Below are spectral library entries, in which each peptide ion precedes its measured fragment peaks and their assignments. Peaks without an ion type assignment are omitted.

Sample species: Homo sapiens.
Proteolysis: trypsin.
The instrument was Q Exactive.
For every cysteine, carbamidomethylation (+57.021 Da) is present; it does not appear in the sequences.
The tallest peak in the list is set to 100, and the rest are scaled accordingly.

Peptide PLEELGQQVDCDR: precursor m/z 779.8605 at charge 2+
#1 101.071 3 [immonium Q]
#2 102.054 2 [immonium E]
#3 112.087 2 [immonium R-NH3]
#4 158.093 3 [y1-NH3]
#5 175.120 31 [y1]
#6 183.150 71 [a2]
#7 186.090 3 [GQ internal]
#8 211.144 38 [b2]
#9 231.098 2 [EE-CO internal]
#10 241.083 3 [EE-H2O internal]
#11 243.133 12 [LE internal]
#12 259.092 12 [EE internal]
#13 290.147 3 [y2]
#14 322.178 2 [b3-H2O]
#15 340.183 37 [b3]
#16 354.168 4 [LEE-H2O internal]
#17 372.175 11 [LEE internal]
#18 433.152 3 [y3-NH3]
#19 441.238 5 [a4]
#20 450.178 24 [y3]
#21 469.230 37 [b4]
#22 565.203 20 [y4]
#23 664.271 15 [y5]
#24 767.393 3 [b7]
#25 770.858 8 [p-H2O(2+)]
#26 792.332 21 [y6]
#27 903.371 5 [y7-NH3]
#28 920.389 16 [y7]
#29 960.395 6 [y8-NH3]
#30 977.410 100 [y8]
#31 1090.492 40 [y9]
#32 1201.524 5 [y10-H2O]
#33 1219.543 34 [y10]
#34 1330.576 12 [y11-H2O]
#35 1348.581 55 [y11]
#36 1461.667 17 [y12]
Chance of being right: 99%

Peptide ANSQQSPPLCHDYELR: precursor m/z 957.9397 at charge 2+
#1 101.072 17 [immonium Q]
#2 110.072 9 [immonium H]
#3 136.076 6 [immonium Y]
#4 175.119 15 [y1]
#5 186.088 11 [b2]
#6 198.087 5 [SQ-H2O internal]
#7 216.098 22 [SQ internal]
#8 273.118 8 [b3]
#9 288.203 12 [y2]
#10 344.157 9 [SQQ internal]
#11 384.149 6 [b4-NH3]
#12 401.180 7 [b4]
#13 529.236 7 [b5]
#14 580.306 12 [y4]
#15 601.789 9 [y9(2+)]
#16 650.312 61 [y10(2+)]
#17 693.821 6 [y11(2+)]
#18 695.334 16 [y5]
#19 832.395 11 [y6]
#20 865.398 11 [y14(2+)]
#21 906.419 5 [b9-NH3]
#22 949.424 7 [p-NH3(2+)]
#23 992.434 10 [y7]
#24 1105.494 6 [y8]
#25 1202.549 28 [y9]
#26 1299.613 100 [y10]
#27 1386.651 42 [y11]
#28 1514.708 17 [y12]
Chance of being right: 99%

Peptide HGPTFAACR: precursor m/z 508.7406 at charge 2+
#1 110.072 100 [immonium H]
#2 120.079 11 [immonium F]
#3 133.045 14 [immonium C(cam)]
#4 158.095 3 [y1-NH3]
#5 167.090 18 [a2]
#6 175.119 15 [y1]
#7 195.089 53 [b2]
#8 256.129 2 [GPT internal]
#9 318.121 3 [y2-NH3]
#10 406.192 4 [y3]
#11 411.699 4 [y7(2+)]
#12 611.295 4 [b6]
#13 624.293 9 [y5]
#14 682.343 2 [b7]
#15 725.342 11 [y6]
#16 805.372 3 [y7-NH3]
#17 822.392 52 [y7]
#18 862.393 4 [y8-NH3]
#19 879.414 62 [y8]
Chance of being right: 99%

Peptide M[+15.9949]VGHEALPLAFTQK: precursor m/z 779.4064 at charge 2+
#1 101.072 26 [immonium Q]
#2 102.055 14 [immonium E]
#3 104.054 11 [immonium M]
#4 110.072 49 [immonium H]
#5 120.081 68 [immonium F]
#6 147.110 65 [y1]
#7 219.116 29 [a2]
#8 247.111 18 [b2]
#9 257.160 17 [y2-H2O]
#10 258.143 27 [y2-NH3]
#11 275.171 23 [y2]
#12 304.133 14 [b3]
#13 324.130 14 [GHE internal]
#14 376.219 39 [y3]
#15 395.169 12 [GHEA internal]
#16 413.194 18 [a4]
#17 426.207 23 [b8(2+)]
#18 441.191 15 [b4]
#19 518.270 14 [b10(2+)]
#20 523.285 25 [y4]
#21 570.236 13 [b5]
#22 594.324 22 [y5]
#23 627.850 23 [y11(2+)]
#24 656.353 18 [y12(2+)]
#25 690.355 18 [b7-CH4SO]
#26 726.357 15 [a7]
#27 747.405 48 [p-CH4SO(2+)]
#28 754.356 91 [b7]
#29 770.883 18 [p-NH3(2+)]
#30 804.462 100 [y7]
#31 917.552 14 [y8]
#32 964.494 23 [b9]
#33 988.585 33 [y9]
#34 1035.523 20 [b10]
#35 1117.614 30 [y10]
Chance of being right: 99%

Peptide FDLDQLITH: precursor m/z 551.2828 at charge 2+
#1 101.072 4 [immonium Q]
#2 110.072 12 [immonium H]
#3 120.081 100 [immonium F]
#4 156.077 33 [y1]
#5 197.129 1 [IT-H2O internal]
#6 215.139 2 [IT internal]
#7 229.118 9 [DL internal]
#8 235.108 26 [a2]
#9 239.112 10 [y2-H2O]
#10 242.149 3 [y4(2+)]
#11 244.095 11 [DQ internal]
#12 257.125 36 [y2]
#13 263.103 28 [b2]
#14 297.175 1 [y5-H2O(2+)]
#15 344.146 3 [DLD internal]
#16 352.200 2 [y3-H2O]
#17 357.177 17 [LDQ internal]
#18 370.209 13 [y3]
#19 456.281 1 [QLIT internal]
#20 470.259 8 [LDQL internal]
#21 483.293 6 [y4]
#22 491.217 2 [b4]
#23 593.342 2 [y5-H2O]
#24 594.328 8 [y5-NH3]
#25 611.352 5 [y5]
#26 708.364 1 [y6-H2O]
#27 709.355 2 [y6-NH3]
#28 726.378 15 [y6]
#29 839.463 10 [y7]
#30 954.491 9 [y8]
Chance of being right: 99%

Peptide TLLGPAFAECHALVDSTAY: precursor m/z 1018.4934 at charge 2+
#1 120.081 11 [immonium F]
#2 136.076 23 [immonium Y]
#3 182.082 16 [y1]
#4 187.145 100 [a2]
#5 197.129 6 [b2-H2O]
#6 215.138 97 [b2]
#7 226.119 12 [GPA internal]
#8 253.120 20 [y2]
#9 310.213 7 [b3-H2O]
#10 328.223 9 [b3]
#11 375.153 7 [DSTA internal]
#12 385.245 7 [b4]
#13 498.174 5 [AECH internal]
#14 535.322 6 [b6-H2O]
#15 821.407 4 [y8-H2O]
#16 976.458 5 [y9]
#17 1136.517 6 [y10]
#18 1197.584 5 [b11]
#19 1265.564 16 [y11]
#20 1268.586 28 [b12]
#21 1336.578 19 [y12]
#22 1480.733 10 [b14]
#23 1483.635 15 [y13]
#24 1651.737 20 [y15]
#25 1708.757 22 [y16]
#26 1821.827 9 [y17]
Chance of being right: 99%